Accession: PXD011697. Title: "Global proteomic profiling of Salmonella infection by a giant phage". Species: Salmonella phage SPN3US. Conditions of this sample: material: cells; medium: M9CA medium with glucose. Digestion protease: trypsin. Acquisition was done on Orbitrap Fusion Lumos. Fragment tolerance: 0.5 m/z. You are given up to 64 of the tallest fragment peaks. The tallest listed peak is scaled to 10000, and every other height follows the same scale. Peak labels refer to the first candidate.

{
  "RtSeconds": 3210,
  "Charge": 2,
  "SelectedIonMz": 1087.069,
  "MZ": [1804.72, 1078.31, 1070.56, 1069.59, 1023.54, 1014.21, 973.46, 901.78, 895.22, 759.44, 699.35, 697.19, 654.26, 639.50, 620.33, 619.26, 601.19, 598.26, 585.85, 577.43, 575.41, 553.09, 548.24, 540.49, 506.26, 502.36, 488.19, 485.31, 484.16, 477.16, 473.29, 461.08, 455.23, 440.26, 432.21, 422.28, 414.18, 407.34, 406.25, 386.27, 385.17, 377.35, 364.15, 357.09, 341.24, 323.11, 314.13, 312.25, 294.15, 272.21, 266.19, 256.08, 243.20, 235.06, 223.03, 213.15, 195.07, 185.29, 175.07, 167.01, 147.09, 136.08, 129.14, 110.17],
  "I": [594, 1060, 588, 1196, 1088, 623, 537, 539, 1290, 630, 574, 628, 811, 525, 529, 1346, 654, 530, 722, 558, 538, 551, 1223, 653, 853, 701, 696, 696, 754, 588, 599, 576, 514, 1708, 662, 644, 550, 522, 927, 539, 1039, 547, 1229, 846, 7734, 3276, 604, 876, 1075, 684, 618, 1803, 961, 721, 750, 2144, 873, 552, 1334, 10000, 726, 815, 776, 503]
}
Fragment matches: 147.09 = y1, 341.24 = y2, 440.26 = y3, 654.26 = y5, 895.22 = y15++, 256.08 = b3, 385.17 = b4, 548.24 = b5, 619.26 = b6, 129.14 = y1-H2O, 323.11 = y2-H2O, 422.28 = y3-H2O, 601.19 = b6-H2O, 357.09 = a4, 1078.31 = p-H2O++, 136.08 = imm Y, 620.33 = b6 isotope
Proposed peptide: AAIEYAITNDRDSVTLVH[Carbamidomethyl]K - probable
Mods: carbamidomethylation on H18
Formula: C94H153N27O32
Calculated mass: 2172.1175 Da
Intensity explained: 38%
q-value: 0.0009
Observed mass: 2172.123 Da